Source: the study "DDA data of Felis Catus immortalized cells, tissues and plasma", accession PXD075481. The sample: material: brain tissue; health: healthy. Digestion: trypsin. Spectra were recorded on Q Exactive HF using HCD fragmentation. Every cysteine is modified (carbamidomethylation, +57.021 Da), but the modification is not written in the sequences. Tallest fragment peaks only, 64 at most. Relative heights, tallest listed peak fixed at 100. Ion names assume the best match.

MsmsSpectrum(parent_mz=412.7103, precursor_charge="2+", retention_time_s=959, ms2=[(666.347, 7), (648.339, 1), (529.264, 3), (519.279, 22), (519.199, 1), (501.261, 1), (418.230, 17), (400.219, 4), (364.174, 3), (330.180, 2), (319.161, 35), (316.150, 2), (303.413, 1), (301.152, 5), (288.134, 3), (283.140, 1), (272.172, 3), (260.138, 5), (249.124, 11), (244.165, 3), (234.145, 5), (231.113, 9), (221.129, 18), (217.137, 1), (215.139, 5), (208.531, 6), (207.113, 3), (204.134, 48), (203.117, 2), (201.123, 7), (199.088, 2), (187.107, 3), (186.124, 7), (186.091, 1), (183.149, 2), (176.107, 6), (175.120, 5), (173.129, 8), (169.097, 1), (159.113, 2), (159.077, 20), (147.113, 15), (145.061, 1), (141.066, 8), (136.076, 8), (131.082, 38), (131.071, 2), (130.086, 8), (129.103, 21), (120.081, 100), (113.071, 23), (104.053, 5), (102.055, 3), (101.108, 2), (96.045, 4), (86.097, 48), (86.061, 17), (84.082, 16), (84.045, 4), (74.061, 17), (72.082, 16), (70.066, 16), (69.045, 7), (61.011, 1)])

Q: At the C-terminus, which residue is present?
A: Lysine (K)

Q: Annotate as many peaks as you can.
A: 72.082: imm(V); 74.061: imm(T); 84.082: imm(K-NH3); 101.108: imm(K); 120.081: imm(F); 129.103: y1-H2O; 130.086: y1-NH3; 131.082: a2; 141.066: b2-H2O; 147.113: y1; 159.077: b2; 173.129: TV-CO internal; 186.124: y2-H2O; 187.107: y2-NH3; 201.123: TV internal; 204.134: y2; 221.129: TF-CO internal; 231.113: TF-H2O internal; 249.124: TF internal; 288.134: b3-H2O; 301.152: y3-H2O; 316.150: TVD internal; 319.161: y3; 400.219: y4-H2O; 418.230: y4; 519.279: y5; 648.339: y6-H2O; 666.347: y6

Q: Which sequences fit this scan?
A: GTFTVDGK
P(correct): 0.99
Could also be: none

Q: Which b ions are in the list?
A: b2.

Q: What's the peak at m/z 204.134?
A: The ion y2 gives the peak at m/z 204.134; it corresponds to the last 2 residues (GK), charge 1+.

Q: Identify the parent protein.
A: Aldose 1-epimerase (GALM, A0ABI7YSR3), residues 86 to 93.

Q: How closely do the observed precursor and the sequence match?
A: The m/z calculates to 412.7111, so the error is -1.9 ppm.